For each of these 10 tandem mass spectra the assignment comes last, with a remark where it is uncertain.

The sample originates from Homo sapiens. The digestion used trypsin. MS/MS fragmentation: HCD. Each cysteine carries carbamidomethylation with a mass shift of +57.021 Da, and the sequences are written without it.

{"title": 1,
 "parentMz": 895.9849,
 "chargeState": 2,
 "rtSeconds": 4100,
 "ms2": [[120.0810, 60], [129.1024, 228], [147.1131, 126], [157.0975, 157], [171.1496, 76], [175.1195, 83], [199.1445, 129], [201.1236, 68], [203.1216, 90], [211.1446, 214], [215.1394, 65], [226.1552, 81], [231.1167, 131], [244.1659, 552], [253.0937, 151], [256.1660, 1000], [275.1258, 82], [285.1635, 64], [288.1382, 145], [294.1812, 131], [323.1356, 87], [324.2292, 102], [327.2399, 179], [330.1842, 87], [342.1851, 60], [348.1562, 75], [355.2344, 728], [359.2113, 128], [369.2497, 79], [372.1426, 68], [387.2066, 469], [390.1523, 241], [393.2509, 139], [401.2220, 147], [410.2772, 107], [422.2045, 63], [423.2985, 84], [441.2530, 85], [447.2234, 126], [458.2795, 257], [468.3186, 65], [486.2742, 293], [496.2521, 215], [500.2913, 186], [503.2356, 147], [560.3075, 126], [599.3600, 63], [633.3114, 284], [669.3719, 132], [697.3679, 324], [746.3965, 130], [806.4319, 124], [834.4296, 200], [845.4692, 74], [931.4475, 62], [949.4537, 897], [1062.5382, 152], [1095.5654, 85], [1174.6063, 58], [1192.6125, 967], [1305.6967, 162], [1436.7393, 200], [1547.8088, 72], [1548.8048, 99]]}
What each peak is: y1 at 147.1131; y2 at 244.1659; y4 at 496.2521; y5 at 633.3114; y6 at 746.3965; y7 at 845.4692; y9 at 1095.5654; y10 at 1192.6125; y11 at 1305.6967; y12 at 1436.7393; b2 at 157.0975; b3 at 256.1660; b4 at 355.2344; b5 at 486.2742; b6 at 599.3600; b14 at 1547.8088; y2-H2O at 226.1552; y10-H2O at 1174.6063; a2 at 129.1024; a4 at 327.2399; a5 at 458.2795; int(VV-CO) at 171.1496; int(VV) at 199.1445; int(VM-CO) at 203.1216; int(IP) at 211.1446; int(VM) at 231.1167; int(HD) at 253.0937; int(HH) at 275.1258; int(VVM) at 330.1842; int(MIP) at 342.1851; int(PSY) at 348.1562; int(HHD) at 390.1523; int(VMIP) at 441.2530; int(PSYV) at 447.2234; int(LHHD) at 503.2356; int(PSYVL) at 560.3075; int(PSYVLH) at 697.3679; b14 isotope at 1548.8048
Plausible peptides:
1. GVVVMIPSYVLHHDPK (0.99)
Formula: C83H131N21O21S
Monoisotopic mass: 1789.9549 Da
Explained intensity: 68%
Bond coverage: 12 of 15
Protein: Cytochrome P450 3A7 (CYP3A7, P24462)
Observed mass: 1789.955 Da

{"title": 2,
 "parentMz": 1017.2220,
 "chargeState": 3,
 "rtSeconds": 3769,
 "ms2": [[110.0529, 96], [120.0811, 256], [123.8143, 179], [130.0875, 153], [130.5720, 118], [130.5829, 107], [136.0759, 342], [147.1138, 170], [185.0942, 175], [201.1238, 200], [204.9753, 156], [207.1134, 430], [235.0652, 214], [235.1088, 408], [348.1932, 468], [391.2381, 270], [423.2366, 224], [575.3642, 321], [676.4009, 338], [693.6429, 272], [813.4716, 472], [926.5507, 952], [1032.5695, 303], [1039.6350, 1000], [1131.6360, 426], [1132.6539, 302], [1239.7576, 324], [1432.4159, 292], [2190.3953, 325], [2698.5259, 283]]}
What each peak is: y1 at 147.1138; y3 at 391.2381; y5 at 575.3642; y6 at 676.4009; y7 at 813.4716; y8 at 926.5507; y9 at 1039.6350; y11 at 1239.7576; b2 at 235.1088; b3 at 348.1932; b10 at 1032.5695; b11 at 1131.6360; y1-NH3 at 130.0875; a2 at 207.1134; int(SI) at 201.1238; int(LHTA) at 423.2366; imm. F at 120.0811; imm. Y at 136.0759
Plausible peptides:
1. AYLAGSIKDIVSQFGMETVILHTALMLK (0.90)
Formula: C139H229N33O39S2
Monoisotopic mass: 3048.6392 Da
Explained intensity: 74%
Bond coverage: 12 of 27
Protein: DENN domain-containing protein 10 (DENND10, Q8TCE6)
Observed mass: 3048.644 Da

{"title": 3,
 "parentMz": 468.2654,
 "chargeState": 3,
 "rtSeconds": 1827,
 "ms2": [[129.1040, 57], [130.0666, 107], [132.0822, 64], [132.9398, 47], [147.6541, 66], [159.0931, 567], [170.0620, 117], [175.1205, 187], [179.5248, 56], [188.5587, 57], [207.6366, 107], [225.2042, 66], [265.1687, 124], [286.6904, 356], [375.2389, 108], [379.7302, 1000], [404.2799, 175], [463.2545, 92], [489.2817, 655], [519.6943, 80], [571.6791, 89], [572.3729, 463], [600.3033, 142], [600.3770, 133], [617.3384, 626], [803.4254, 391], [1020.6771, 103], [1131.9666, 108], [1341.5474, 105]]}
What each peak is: y1 at 175.1205; y3 at 375.2389; y4 at 489.2817; y5 at 617.3384; y6 at 803.4254; b4++ at 265.1687; b3-H2O++ at 207.6366; a3 at 404.2799; imm. W at 159.0931
Plausible peptides:
1. RKFPAWQNSIR (0.99)
Formula: C64H99N21O15
Monoisotopic mass: 1401.7630 Da
Explained intensity: 47%
Bond coverage: 6 of 10
Observed mass: 1401.774 Da

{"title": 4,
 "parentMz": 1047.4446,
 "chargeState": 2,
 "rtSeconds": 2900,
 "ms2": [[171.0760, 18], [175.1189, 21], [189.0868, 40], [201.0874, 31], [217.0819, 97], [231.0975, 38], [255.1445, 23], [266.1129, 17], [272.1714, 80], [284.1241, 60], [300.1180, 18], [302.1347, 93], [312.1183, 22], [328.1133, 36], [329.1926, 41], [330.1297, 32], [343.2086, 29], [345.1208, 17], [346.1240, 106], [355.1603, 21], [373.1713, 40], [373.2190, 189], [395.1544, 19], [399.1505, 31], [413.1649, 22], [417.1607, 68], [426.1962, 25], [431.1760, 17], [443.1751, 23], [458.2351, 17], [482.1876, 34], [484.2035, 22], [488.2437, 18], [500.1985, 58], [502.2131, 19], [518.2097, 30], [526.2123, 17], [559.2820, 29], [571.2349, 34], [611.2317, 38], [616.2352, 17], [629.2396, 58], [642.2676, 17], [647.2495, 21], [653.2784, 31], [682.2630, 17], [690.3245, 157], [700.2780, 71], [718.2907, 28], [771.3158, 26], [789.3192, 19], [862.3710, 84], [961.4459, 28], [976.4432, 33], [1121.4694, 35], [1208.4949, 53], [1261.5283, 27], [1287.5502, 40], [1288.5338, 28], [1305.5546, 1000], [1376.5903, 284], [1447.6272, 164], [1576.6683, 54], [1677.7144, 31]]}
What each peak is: y1 at 175.1189; y2 at 272.1714; y3 at 373.2190; y4 at 488.2437; y5 at 559.2820; y6 at 690.3245; y8 at 862.3710; y9 at 961.4459; y10 at 1121.4694; y11 at 1208.4949; y12 at 1305.5546; y12++ at 653.2784; y13 at 1376.5903; y14 at 1447.6272; y15 at 1576.6683; y16 at 1677.7144; b2 at 217.0819; b3 at 346.1240; b4 at 417.1607; b5 at 518.2097; b6 at 647.2495; b7 at 718.2907; b8 at 789.3192; y2-NH3 at 255.1445; y12-H2O at 1287.5502; y12-NH3 at 1288.5338; b3-H2O at 328.1133; b4-H2O at 399.1505; b5-H2O at 500.1985; b6-H2O at 629.2396; b7-H2O at 700.2780; b8-H2O at 771.3158; a2 at 189.0868; int(EA) at 201.0874; int(TE) at 231.0975; int(EAT-H2O) at 284.1241; int(EAT) at 302.1347; int(Q[Deamidated]EA-H2O) at 312.1183; int(Q[Deamidated]EA) at 330.1297; int(PSC) at 345.1208; int(ATEA) at 373.1713; int(Q[Deamidated]EAT) at 431.1760; int(PSCVGD) at 616.2352
Plausible peptides:
1. SQ[Deamidated]EATEAAPSCVGDMADTPR (0.99)
Formula: C82H132N24O36S2
Monoisotopic mass: 2092.8677 Da
Explained intensity: 87%
Bond coverage: 17 of 19
Protein: Septin-9 (SEPTIN9, Q9UHD8)
Observed mass: 2092.875 Da

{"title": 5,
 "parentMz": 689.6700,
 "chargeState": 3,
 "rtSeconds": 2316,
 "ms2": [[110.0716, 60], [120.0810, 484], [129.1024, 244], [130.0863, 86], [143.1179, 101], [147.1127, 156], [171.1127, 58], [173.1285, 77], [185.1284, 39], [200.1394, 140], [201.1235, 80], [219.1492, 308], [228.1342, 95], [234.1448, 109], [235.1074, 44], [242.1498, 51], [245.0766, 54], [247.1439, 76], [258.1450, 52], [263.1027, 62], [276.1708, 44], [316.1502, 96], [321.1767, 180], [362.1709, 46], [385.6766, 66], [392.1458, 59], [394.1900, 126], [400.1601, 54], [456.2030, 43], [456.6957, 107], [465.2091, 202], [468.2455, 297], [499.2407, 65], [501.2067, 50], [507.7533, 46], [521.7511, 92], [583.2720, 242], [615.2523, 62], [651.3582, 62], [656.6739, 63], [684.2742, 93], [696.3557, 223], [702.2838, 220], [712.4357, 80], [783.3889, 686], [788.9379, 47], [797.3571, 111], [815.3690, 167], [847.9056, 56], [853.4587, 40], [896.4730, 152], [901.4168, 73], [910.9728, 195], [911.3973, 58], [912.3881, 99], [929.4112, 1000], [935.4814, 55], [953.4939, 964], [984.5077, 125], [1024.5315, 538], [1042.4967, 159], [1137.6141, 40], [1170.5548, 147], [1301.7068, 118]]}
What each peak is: y1 at 147.1127; y2 at 234.1448; y3 at 321.1767; y4 at 468.2455; y5 at 583.2720; y6 at 696.3557; y7 at 783.3889; y8 at 896.4730; y9 at 953.4939; y10 at 1024.5315; y11 at 1137.6141; b2 at 263.1027; b3 at 400.1601; b4 at 501.2067; b5 at 615.2523; b6 at 702.2838; b7 at 815.3690; b8 at 929.4112; b8++ at 465.2091; b9 at 1042.4967; b9++ at 521.7511; b11 at 1170.5548; y1-H2O at 129.1024; y1-NH3 at 130.0863; y9-H2O at 935.4814; b6-H2O at 684.2742; b7-H2O at 797.3571; b8-H2O at 911.3973; b8-NH3 at 912.3881; b8-H2O++ at 456.2030; b8-NH3++ at 456.6957; a2 at 235.1074; a8 at 901.4168; int(GL-CO) at 143.1179; int(GL) at 171.1127; int(SL-CO) at 173.1285; int(IA) at 185.1284; int(LN-CO) at 200.1394; int(SL) at 201.1235; int(LN) at 228.1342; int(IAG) at 242.1498; int(GLS) at 258.1450; int(SLD) at 316.1502; imm. H at 110.0716; imm. F at 120.0810
Plausible peptides:
1. FDHTNSLNIAGLSLDFSSK with an M+1 precursor (0.90)
Formula: C91H140N24O31
Monoisotopic mass: 2065.0116 Da
Explained intensity: 83%
Bond coverage: 17 of 18
Protein: Apolipoprotein B-100 (APOB, P04114)
Observed mass: 2065.988 Da (M+1 peak)

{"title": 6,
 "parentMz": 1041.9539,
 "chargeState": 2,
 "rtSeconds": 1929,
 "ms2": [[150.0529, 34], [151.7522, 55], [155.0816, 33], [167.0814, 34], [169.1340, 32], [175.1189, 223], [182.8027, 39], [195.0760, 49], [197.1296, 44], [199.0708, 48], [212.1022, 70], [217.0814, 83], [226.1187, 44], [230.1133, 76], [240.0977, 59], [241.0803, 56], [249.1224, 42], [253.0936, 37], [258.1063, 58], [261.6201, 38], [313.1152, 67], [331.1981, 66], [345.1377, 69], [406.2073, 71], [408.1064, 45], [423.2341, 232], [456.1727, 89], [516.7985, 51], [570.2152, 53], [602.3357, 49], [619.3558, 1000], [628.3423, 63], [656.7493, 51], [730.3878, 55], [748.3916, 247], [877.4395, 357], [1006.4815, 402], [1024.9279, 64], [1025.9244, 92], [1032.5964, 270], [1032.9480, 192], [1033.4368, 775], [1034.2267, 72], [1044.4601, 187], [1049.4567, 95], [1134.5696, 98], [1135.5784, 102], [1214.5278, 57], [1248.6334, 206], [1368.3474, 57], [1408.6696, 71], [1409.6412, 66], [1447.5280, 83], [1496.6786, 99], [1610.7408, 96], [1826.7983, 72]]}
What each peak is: y1 at 175.1189; y3 at 423.2341; y5 at 619.3558; y6 at 748.3916; y7 at 877.4395; y8 at 1006.4815; y9 at 1134.5696; y10 at 1248.6334; y11 at 1408.6696; b2 at 258.1063; b3 at 345.1377; y3-NH3 at 406.2073; y5-NH3 at 602.3357; y6-H2O at 730.3878; b2-H2O at 240.0977; b2-NH3 at 241.0803; b4-H2O at 456.1727; b5-H2O at 570.2152; b12-NH3 at 1447.5280; a2 at 230.1133; precursor-H2O++ at 1032.9480; precursor-NH3++ at 1033.4368; int(PV-CO) at 169.1340; int(PV) at 197.1296; int(ES-H2O) at 199.0708; int(ES) at 217.0814; int(FT) at 249.1224; y9 isotope at 1135.5784
Plausible peptides:
1. QESENSCNKEEEPVFTR (0.99)
Formula: C84H131N25O35S
Monoisotopic mass: 2081.8960 Da
Explained intensity: 71%
Bond coverage: 11 of 16
Protein: Protein PRRC2C (PRRC2C, Q9Y520)
Observed mass: 2081.893 Da

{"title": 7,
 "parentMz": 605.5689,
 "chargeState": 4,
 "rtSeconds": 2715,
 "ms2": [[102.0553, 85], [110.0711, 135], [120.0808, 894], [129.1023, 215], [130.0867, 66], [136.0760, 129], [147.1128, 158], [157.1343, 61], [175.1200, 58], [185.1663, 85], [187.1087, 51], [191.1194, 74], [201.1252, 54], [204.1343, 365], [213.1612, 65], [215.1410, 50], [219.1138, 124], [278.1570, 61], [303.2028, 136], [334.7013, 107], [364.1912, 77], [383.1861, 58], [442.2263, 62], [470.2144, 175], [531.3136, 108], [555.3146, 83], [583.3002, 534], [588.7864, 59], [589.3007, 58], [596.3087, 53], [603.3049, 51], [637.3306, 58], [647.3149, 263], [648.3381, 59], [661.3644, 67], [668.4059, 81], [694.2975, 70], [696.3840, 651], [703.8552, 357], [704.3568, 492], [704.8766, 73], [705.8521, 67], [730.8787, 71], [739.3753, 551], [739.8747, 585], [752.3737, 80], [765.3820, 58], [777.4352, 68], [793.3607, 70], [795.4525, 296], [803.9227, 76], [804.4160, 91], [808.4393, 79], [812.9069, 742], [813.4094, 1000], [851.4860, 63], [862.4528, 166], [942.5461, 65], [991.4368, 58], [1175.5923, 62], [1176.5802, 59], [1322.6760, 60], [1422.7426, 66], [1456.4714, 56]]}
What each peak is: y1 at 147.1128; y2 at 204.1343; y3 at 303.2028; y11++ at 647.3149; y12++ at 703.8552; y13++ at 739.3753; y14++ at 812.9069; b5 at 470.2144; b6 at 583.3002; b7 at 696.3840; b8 at 795.4525; y1-H2O at 129.1023; y1-NH3 at 130.0867; y2-NH3 at 187.1087; b8-H2O at 777.4352; int(LV-CO) at 185.1663; int(FA-CO) at 191.1194; int(LV) at 213.1612; int(FA) at 219.1138; imm. E at 102.0553; imm. H at 110.0711; imm. F at 120.0808; y12++ isotope at 704.3568; y13++ isotope at 739.8747; y14++ isotope at 813.4094
Plausible peptides:
1. AGHGFLLVFAINDRQSFNEVGK (0.90)
Formula: C110H167N31O31
Monoisotopic mass: 2418.2444 Da
Explained intensity: 75%
Bond coverage: 10 of 21
Protein: Ras-related protein R-Ras (RRAS, P10301)
Observed mass: 2418.246 Da

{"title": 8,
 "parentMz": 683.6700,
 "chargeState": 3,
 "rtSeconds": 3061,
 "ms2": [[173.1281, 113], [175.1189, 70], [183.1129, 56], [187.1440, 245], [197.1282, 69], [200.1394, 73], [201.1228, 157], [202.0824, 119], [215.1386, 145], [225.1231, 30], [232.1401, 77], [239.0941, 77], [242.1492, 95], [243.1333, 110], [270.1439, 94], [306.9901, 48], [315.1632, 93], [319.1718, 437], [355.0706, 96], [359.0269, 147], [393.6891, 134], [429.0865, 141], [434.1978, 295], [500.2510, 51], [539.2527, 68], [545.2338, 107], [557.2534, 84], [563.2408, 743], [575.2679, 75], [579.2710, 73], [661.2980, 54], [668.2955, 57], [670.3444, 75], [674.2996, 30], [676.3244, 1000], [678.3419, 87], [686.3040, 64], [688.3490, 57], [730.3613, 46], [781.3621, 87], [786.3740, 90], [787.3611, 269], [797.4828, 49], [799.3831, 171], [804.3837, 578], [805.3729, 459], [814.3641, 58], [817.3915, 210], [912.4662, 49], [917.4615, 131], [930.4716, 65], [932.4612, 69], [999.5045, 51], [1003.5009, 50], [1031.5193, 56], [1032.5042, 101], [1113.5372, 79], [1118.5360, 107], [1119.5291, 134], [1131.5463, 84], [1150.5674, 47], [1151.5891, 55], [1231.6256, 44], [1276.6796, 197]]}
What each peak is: y1 at 175.1189; y2 at 232.1401; y3 at 319.1718; y4 at 434.1978; y5 at 563.2408; y6 at 676.3244; y7 at 804.3837; y8 at 917.4615; y10 at 1119.5291; b2 at 201.1228; b6 at 575.2679; b7 at 688.3490; b8 at 817.3915; b9 at 930.4716; y5-H2O at 545.2338; y7-H2O at 786.3740; y7-NH3 at 787.3611; y7-H2O++ at 393.6891; b2-H2O at 183.1129; b3-H2O at 270.1439; b6-H2O at 557.2534; b7-H2O at 670.3444; b8-H2O at 799.3831; b9-H2O at 912.4662; b10-H2O at 999.5045; a2 at 173.1281; int(TL-CO) at 187.1440; int(TL-H2O) at 197.1282; int(TL) at 215.1386; int(LE-H2O) at 225.1231; int(IQ) at 242.1492; int(LE) at 243.1333
Plausible peptides:
1. LSSEGTLEISN[Deamidated]IQIEDSGR (0.60)
2. LSSEGTLEISNIQIEDSGR with an M+1 precursor (0.35)
Protein: Leucine-rich repeat neuronal protein 1 (LRRN1, Q6UXK5)
Observed mass: 2047.988 Da

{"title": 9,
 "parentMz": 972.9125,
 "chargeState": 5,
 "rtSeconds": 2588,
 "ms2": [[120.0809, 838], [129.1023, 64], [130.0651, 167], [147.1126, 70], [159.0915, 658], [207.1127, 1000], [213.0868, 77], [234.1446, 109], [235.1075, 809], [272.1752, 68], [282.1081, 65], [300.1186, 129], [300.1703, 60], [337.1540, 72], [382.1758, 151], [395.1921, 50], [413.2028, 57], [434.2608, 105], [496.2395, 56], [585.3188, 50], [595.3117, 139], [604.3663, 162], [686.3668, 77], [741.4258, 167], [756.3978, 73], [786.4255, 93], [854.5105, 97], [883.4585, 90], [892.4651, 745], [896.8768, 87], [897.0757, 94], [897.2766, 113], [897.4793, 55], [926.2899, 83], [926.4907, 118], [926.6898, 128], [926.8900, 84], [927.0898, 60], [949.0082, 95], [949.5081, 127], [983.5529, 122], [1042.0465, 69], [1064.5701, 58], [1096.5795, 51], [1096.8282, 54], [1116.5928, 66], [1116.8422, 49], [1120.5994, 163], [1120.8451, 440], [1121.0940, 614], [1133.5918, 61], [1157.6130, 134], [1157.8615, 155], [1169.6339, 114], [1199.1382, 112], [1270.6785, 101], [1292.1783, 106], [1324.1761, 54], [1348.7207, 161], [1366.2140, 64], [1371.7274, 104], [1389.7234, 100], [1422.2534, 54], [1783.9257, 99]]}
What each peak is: y1 at 147.1126; y2 at 234.1446; y4 at 434.2608; y6 at 604.3663; y7 at 741.4258; y8 at 854.5105; y9 at 983.5529; y10 at 1169.6339; y10++ at 585.3188; y11 at 1270.6785; y12 at 1371.7274; y12++ at 686.3668; y14++ at 786.4255; y16 at 1783.9257; y16++ at 892.4651; y16+++ at 595.3117; y17++ at 949.0082; y18++ at 1042.0465; b2 at 235.1075; b3 at 382.1758; b22++ at 1389.7234; y1-H2O at 129.1023; y16-H2O++ at 883.4585; b21-H2O++ at 1324.1761; a2 at 207.1127; int(PD) at 213.0868; int(WL-CO) at 272.1752; int(PDS-H2O) at 282.1081; int(PDS) at 300.1186; int(WL) at 300.1703; int(LPDS) at 413.2028; imm. F at 120.0809; imm. W at 159.0915; y17++ isotope at 949.5081
Plausible peptides:
1. SFFPENWLWRVETVDRFQILTLWLPDSLTTWEIHGLSLSK (0.90)
Formula: C231H339N55O61
Monoisotopic mass: 4859.5115 Da
Explained intensity: 66%
Bond coverage: 16 of 39
Observed mass: 4859.526 Da

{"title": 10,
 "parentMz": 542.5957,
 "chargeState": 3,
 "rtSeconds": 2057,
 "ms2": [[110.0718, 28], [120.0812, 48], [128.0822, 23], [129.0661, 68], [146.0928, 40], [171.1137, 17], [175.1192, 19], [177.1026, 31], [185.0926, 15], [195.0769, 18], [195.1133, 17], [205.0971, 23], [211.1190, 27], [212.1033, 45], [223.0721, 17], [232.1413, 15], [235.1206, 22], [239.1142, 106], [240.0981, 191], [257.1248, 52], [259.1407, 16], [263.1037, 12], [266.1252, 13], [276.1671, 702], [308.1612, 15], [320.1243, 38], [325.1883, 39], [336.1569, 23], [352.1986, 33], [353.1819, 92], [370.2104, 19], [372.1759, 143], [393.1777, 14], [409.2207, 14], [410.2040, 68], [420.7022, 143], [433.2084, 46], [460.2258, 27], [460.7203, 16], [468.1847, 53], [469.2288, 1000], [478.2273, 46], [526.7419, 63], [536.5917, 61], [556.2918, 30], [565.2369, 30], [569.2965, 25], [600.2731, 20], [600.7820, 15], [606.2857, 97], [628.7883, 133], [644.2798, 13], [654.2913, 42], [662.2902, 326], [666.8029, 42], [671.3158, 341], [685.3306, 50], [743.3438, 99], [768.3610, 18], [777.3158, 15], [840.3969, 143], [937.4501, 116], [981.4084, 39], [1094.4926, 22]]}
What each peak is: y1 at 175.1192; y2 at 276.1671; y4 at 478.2273; y5 at 606.2857; y6 at 743.3438; y6++ at 372.1759; y7 at 840.3969; y7++ at 420.7022; y8 at 937.4501; y8++ at 469.2288; y9++ at 526.7419; y10++ at 600.2731; y11++ at 628.7883; y12++ at 685.3306; b2 at 257.1248; b3 at 370.2104; y2-NH3 at 259.1407; y8-H2O++ at 460.2258; y8-NH3++ at 460.7203; b2-H2O at 239.1142; b2-NH3 at 240.0981; b3-H2O at 352.1986; b3-NH3 at 353.1819; b4-H2O at 409.2207; b4-NH3 at 410.2040; b5-H2O at 556.2918; b6-H2O at 671.3158; b12-H2O++ at 666.8029; precursor-H2O+++ at 536.5917; int(LG) at 171.1137; int(GF-CO) at 177.1026; int(PP) at 195.1133; int(GF) at 205.0971; int(PH) at 235.1206; int(FD) at 263.1037; int(HQ) at 266.1252; int(GFD) at 320.1243; int(LGFD) at 433.2084; int(HQSD) at 468.1847; int(PHQSD) at 565.2369; int(PPHQSD) at 662.2902; imm. H at 110.0718; imm. F at 120.0812
Plausible peptides:
1. QQLGFDPPHQSDTR (0.99)
Formula: C69H104N22O24
Monoisotopic mass: 1624.7594 Da
Explained intensity: 89%
Bond coverage: 11 of 13
Protein: Phospholipid-transporting ATPase IF (ATP11B, Q9Y2G3)
Observed mass: 1624.765 Da